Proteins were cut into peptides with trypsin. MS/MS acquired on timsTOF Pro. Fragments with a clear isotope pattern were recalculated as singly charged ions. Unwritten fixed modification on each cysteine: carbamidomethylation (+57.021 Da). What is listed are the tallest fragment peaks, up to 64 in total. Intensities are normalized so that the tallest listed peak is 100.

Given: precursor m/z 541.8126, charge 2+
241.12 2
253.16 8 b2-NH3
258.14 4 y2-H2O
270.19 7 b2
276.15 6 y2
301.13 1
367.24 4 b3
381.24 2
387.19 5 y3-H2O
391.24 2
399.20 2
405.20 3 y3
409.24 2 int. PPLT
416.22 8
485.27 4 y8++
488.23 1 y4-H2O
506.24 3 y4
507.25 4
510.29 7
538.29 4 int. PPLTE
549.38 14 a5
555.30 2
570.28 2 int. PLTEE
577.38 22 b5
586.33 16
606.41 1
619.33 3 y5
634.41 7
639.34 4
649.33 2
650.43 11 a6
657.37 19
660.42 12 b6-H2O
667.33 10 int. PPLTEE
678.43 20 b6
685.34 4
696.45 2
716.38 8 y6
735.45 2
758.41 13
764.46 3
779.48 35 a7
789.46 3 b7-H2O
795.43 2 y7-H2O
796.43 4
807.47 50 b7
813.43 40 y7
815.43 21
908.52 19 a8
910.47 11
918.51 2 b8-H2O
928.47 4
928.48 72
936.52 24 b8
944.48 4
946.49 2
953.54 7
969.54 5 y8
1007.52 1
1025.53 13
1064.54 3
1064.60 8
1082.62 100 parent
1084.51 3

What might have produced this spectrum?
1) IRPPLTEEK, probability 99%

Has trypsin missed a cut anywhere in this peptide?
Missed cleavages: none.

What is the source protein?
Hexokinase-1 (Hk1, P17710), residues 69 to 77.

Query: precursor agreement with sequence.
The m/z calculates to 541.8139, so the error is -2.3 ppm.